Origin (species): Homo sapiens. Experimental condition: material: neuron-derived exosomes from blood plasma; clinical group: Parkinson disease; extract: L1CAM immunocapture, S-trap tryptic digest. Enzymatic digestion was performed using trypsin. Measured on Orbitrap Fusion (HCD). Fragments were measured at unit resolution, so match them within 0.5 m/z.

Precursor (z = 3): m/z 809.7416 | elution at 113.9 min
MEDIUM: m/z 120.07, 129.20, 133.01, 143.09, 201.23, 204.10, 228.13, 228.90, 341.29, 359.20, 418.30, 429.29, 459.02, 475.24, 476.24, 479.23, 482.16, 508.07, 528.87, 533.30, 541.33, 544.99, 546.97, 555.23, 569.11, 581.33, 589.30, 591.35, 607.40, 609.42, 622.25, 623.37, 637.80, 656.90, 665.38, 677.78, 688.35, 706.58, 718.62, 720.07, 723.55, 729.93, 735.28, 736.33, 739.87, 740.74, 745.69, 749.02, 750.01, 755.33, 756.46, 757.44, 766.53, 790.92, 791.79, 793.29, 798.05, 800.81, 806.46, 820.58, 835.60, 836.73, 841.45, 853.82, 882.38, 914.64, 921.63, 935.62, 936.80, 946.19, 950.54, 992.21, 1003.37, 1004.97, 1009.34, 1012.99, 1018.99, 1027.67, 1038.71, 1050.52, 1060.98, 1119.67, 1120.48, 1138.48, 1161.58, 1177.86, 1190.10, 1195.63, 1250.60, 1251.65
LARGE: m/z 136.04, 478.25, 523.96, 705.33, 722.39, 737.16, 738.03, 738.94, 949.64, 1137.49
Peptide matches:
  VPNQGIIINPMLSDETNIC[Carbamidomethyl]NGK	near certain, 99%
Chemical formula: C102H171N29O35S2; Theoretical neutral mass: 2426.1934 Da; Mass error: +3.9 ppm; Intensity explained: 36%; Bond coverage: 14 of 21; Protein: Proteoglycan 4 (PRG4, Q92954); Species: Homo sapiens; Precursor neutral mass: 2426.203 Da
Matched peaks: 129.20 (y1-H2O); 204.10 (y2); 478.25 (y4); 479.23 (y4+i); 523.96 (b10^2); 589.30 (b11^2); 591.35 (y5); 609.42 (b6); 688.35 (y6-NH3); 705.33 (y6); 722.39 (b7); 723.55 (b7+i); 738.03 (b14-H2O^2); 806.46 (y7); 835.60 (b8); 921.63 (a9); 935.62 (y8); 949.64 (b9); 950.54 (b9+i); 1050.52 (y9); 1137.49 (y10); 1138.48 (y10+i); 1250.60 (y11)